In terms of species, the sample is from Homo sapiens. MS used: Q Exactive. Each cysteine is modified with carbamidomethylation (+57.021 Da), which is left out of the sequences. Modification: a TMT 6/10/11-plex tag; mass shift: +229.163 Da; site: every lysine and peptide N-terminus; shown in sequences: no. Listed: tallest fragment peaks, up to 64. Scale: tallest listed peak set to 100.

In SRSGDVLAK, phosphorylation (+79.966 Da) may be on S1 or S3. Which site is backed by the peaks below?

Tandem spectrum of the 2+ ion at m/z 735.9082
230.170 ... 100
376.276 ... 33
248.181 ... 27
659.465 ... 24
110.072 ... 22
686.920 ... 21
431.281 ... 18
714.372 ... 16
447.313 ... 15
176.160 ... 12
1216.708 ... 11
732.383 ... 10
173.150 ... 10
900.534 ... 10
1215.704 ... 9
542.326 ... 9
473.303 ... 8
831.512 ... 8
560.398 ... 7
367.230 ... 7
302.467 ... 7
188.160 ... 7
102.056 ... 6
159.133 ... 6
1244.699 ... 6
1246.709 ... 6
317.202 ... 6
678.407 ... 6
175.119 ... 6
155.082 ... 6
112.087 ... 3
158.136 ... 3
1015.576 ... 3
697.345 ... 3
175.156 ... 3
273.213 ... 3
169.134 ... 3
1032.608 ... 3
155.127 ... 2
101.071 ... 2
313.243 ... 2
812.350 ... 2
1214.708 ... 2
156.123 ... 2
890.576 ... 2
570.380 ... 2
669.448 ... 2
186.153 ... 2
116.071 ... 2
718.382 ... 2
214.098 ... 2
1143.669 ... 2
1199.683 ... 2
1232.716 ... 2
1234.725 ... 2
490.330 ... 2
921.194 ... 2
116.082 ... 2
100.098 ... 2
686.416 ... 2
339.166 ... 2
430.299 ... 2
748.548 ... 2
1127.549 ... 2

What is seen for b_1+ at 317.202 and b_2+ at 473.303 fits S3 and does not fit S1. Localized to S3: SRS(+79.97)GDVLAK.

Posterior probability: 0.99
Interpreted peaks:
376.276 → y_1+
447.313 → y_2+
560.398 → y_3+
659.465 → y_4+
831.512 → y_6+
317.202 → b_1+
473.303 → b_2+
812.350 → b_5+
900.534 → y_7-H3PO4+
542.326 → b_3-H3PO4+
714.372 → b_5-H3PO4+
686.920 → precursor-H3PO4++
112.087 → immonium R-NH3
230.170 → cleaved tag